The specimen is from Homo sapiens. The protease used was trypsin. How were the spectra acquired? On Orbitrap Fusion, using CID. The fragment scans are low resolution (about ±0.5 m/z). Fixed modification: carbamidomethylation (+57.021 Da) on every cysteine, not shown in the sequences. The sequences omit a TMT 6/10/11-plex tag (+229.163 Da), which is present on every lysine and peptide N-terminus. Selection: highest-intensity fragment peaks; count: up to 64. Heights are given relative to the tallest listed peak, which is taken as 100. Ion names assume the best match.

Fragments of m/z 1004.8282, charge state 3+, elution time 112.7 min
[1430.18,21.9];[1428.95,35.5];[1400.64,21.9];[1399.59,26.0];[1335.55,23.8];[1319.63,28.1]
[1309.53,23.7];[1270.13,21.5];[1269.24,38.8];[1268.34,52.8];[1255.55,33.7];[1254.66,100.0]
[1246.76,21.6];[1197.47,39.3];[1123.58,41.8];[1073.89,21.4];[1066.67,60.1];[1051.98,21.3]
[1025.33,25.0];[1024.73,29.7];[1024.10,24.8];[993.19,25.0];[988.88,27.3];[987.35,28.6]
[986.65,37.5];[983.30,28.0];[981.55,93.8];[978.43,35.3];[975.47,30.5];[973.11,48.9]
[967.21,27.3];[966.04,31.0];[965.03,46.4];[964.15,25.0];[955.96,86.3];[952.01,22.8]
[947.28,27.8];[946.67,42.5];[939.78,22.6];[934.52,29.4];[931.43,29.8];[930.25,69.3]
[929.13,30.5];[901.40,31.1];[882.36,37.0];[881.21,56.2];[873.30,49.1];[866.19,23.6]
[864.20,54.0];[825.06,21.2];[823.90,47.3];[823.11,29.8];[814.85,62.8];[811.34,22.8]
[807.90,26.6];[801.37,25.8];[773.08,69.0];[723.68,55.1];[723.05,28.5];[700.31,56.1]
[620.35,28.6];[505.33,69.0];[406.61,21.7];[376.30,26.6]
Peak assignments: 376.30 [y1], 505.33 [y2], 620.35 [y3], 723.05 [b10 2+], 773.08 [b11 2+], 811.34 [b5], 823.11 [b12 2+], 873.30 [b13 2+], 881.21 [y5], 882.36 [y5 13C], 901.40 [b14 2+], 978.43 [y15 2+], 981.55 [b15 2+], 1066.67 [b17 2+], 1123.58 [b18 2+], 1197.47 [b19 2+], 1254.66 [b20 2+], 1268.34 [y9], 1269.24 [y9 13C], 1335.55 [y21 2+]
Shortlist:
1) NRVPDSCCINVTVGCGINFN[+0.9840]EK 0.98
Elemental formula: C120[13C]8H208N34[15N]2O41S3
Calculated monoisotopic mass: 3011.4669 Da
Intensity explained: 39%
Bond coverage: 14 of 21
Source protein: CD63 antigen (CD63, P08962)
Taxon: Homo sapiens
Order not shown by the fragments: R2-D5, S6-C7, C8-N10, G16-I17